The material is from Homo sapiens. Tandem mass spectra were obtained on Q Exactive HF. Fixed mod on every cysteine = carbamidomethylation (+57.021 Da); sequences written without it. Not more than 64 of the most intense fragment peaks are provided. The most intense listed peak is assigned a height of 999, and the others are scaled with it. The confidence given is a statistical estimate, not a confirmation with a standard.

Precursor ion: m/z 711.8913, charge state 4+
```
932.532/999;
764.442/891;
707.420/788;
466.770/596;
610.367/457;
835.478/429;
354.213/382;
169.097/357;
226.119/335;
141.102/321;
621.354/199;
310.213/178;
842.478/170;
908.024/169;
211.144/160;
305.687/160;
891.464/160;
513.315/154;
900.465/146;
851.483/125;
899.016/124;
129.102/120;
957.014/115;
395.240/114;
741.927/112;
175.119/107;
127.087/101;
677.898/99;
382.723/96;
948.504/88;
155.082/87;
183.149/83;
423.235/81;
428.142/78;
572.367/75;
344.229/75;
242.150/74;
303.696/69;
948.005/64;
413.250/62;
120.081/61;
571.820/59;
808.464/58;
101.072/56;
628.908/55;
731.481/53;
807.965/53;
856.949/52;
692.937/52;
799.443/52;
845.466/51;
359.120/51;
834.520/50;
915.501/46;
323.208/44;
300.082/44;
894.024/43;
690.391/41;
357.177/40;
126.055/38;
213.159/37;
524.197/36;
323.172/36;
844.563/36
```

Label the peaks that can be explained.
  175.119 y1
  513.315 y4
  610.367 y5
  305.687 y5^2
  707.420 y6
  354.213 y6^2
  764.442 y7
  382.723 y7^2
  835.478 y8
  344.229 b3
  571.820 b10^2
  621.354 b11^2
  677.898 b12^2
  741.927 b13^2
  799.443 b14^2
  856.949 b15^2
  900.465 b16^2
  957.014 b17^2
  690.391 y6-NH3
  413.250 b4-H3PO4
  834.520 b8-H3PO4
  572.367 b11-H3PO4^2
  628.908 b12-H3PO4^2
  692.937 b13-H3PO4^2
  807.965 b15-H3PO4^2
  851.483 b16-H3PO4^2
  891.464 b16-H2O^2
  908.024 b17-H3PO4^2
  948.005 b17-H2O^2
  948.504 b17-NH3^2
  127.087 GP-CO internal
  141.102 PA-CO internal
  155.082 GP internal
  169.097 PA internal
  183.149 PI-CO internal
  211.144 PI internal
  213.159 IV internal
  226.119 PQ internal
  242.150 IQ internal
  310.213 VPI internal
  323.172 PPQ internal
  323.208 PPK internal
  357.177 IQD internal
  359.120 QDD internal
  101.072 immonium Q
  808.464 b15-H3PO4^2 13C

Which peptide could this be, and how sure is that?
KSKS(ph)PPKVPIVIQDDSLPAGPPPQIR
Match confidence: 95%
Other candidates: KS(ph)KSPPKVPIVIQDDSLPAGPPPQIR 5%
The fragments leave the site open.

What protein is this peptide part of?
SUZ RNA-binding domain-containing (SZRD1, Q7Z422), residues 36 to 61.